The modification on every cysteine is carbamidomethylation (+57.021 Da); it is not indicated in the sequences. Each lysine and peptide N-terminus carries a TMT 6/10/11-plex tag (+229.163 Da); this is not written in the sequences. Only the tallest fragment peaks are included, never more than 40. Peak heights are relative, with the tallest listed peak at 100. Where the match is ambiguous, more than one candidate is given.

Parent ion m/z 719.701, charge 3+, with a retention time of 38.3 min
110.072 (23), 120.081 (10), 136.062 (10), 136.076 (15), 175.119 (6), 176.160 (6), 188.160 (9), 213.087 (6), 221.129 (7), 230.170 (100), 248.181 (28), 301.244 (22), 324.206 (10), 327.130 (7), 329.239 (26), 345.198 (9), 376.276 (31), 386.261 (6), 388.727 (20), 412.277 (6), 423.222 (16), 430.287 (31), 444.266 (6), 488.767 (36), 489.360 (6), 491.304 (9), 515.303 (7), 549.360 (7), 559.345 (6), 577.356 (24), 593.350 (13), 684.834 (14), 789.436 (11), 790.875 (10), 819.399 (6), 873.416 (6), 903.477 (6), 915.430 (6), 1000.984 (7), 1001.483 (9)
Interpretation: VTFPDNYDAEERDK
Match probability: 99%
PTMs: only the fixed ones
Monoisotopic mass: 2156.0792 Da
Explained intensity: 69%
Bonds covered: 10 of 13
Order not fixed by the main ion series: P4-D5, Y7-D8, A9-E10
Annotated peaks: [(376.28, "y(1)"), (491.30, "y(2)"), (324.21, "y(3)++"), (388.73, "y(4)++"), (488.77, "y(6)++"), (684.83, "y(9)++"), (790.88, "y(11)++"), (329.24, "b(1)"), (430.29, "b(2)"), (577.36, "b(3)"), (789.44, "b(5)"), (903.48, "b(6)"), (412.28, "b(2)-H2O"), (559.35, "b(3)-H2O"), (301.24, "a(1)"), (549.36, "a(3)"), (213.09, "int. PD"), (327.13, "int. PDN"), (120.08, "immonium F"), (136.08, "immonium Y"), (230.17, "cleaved tag")]

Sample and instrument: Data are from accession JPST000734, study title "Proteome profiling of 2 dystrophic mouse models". The sample was sourced from Mus musculus. Experimental condition: strain: C57BL/6 background; material: tibialis anterior muscle; health: mixed: healthy and Duchenne muscular dystrophy models; multiplexed genotypes: wild type, mdx, mdx52 (3 mice each); fraction: IEF fraction 26. Peptides were generated by digestion with trypsin. Spectra were recorded on Q Exactive using HCD fragmentation.